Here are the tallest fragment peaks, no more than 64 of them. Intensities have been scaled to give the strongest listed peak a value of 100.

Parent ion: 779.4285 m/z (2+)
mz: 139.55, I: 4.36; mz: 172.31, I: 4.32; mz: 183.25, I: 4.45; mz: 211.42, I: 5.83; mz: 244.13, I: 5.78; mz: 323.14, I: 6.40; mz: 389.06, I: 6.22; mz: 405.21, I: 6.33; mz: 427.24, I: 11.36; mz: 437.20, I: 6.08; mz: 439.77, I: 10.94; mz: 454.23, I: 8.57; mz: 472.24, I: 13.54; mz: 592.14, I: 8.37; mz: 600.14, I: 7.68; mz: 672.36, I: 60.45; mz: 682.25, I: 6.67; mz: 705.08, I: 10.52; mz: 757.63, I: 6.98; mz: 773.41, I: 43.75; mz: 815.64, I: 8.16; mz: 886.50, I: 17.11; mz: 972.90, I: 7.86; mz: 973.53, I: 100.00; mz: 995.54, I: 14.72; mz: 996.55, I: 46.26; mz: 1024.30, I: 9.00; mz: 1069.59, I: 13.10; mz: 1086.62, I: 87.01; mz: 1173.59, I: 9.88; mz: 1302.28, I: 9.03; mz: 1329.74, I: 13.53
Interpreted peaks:
y2-NH3 244.13
y4 405.21
b5-H2O 454.23
b5 472.24
b7 672.36
y8 773.41
y10 973.53
y11-NH3 1069.59
y11 1086.62
y14 1329.74
Likeliest peptide: EVSGVLSITPAVSGNK [high, 90%]
Theoretical neutral mass: 1556.8410 Da; Precursor error: +0.9 ppm; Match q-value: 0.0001; Residues the ladder does not order: E1-V2, S3-V5, T9-V12, S13-K16

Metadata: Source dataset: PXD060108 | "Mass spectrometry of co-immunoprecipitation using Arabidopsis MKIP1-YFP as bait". Species sampled: Arabidopsis thaliana. The sample: strain: Col-0; extract: anti-YFP co-immunoprecipitate. The sample was digested using trypsin. Acquisition was done on Q Exactive. Charge deconvolution was applied to those fragments whose charge was readable.